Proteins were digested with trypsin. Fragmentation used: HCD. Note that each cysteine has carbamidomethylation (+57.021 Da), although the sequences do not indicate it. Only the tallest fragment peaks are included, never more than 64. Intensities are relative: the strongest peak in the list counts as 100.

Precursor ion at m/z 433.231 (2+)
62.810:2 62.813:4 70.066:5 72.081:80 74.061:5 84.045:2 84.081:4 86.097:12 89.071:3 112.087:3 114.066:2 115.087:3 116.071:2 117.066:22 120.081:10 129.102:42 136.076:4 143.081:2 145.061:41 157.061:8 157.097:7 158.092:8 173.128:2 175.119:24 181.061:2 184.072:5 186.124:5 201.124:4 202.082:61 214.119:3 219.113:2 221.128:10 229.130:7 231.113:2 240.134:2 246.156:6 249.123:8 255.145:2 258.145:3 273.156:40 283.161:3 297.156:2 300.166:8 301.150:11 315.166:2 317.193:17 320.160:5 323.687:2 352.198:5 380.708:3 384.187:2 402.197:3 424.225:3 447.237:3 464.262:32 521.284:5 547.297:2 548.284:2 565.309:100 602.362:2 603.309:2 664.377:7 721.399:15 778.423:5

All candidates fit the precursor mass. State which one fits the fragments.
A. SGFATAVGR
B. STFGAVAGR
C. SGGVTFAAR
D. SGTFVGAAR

Result: C, SGGVTFAAR. Matched b and y ions by option: 4 for A, 2 for B, 13 for C and 6 for D.

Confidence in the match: 99%
Explained peaks: 72.081 [imm V], 74.061 [imm T], 112.087 [imm R-NH3], 115.087 [AA-CO internal], 117.066 [a2+], 120.081 [imm F], 129.102 [GV-CO internal], 143.081 [AA internal], 145.061 [b2+], 157.097 [GV internal], 158.092 [y1-NH3+], 173.128 [VT-CO internal], 175.119 [y1+], 184.072 [b3-H2O+], 201.124 [VT internal], 202.082 [b3+], 214.119 [GGV internal], 219.113 [FA internal], 221.128 [TF-CO internal], 229.130 [y2-NH3+], 231.113 [TF-H2O internal], 240.134 [GVT-H2O internal], 246.156 [y2+], 249.123 [TF internal], 258.145 [GVT internal], 273.156 [a4+], 283.161 [y5++], 300.166 [y3-NH3+], 301.150 [b4+], 315.166 [GGVT internal], 317.193 [y3+], 320.160 [TFA internal], 323.687 [y6-H2O++], 352.198 [y7-H2O++], 380.708 [y8-H2O++], 384.187 [b5-H2O+], 402.197 [b5+], 424.225 [p-H2O++], 447.237 [y4-NH3+], 464.262 [y4+], 547.297 [y5-H2O+], 548.284 [y5-NH3+], 565.309 [y5+], 664.377 [y6+], 721.399 [y7+], 778.423 [y8+]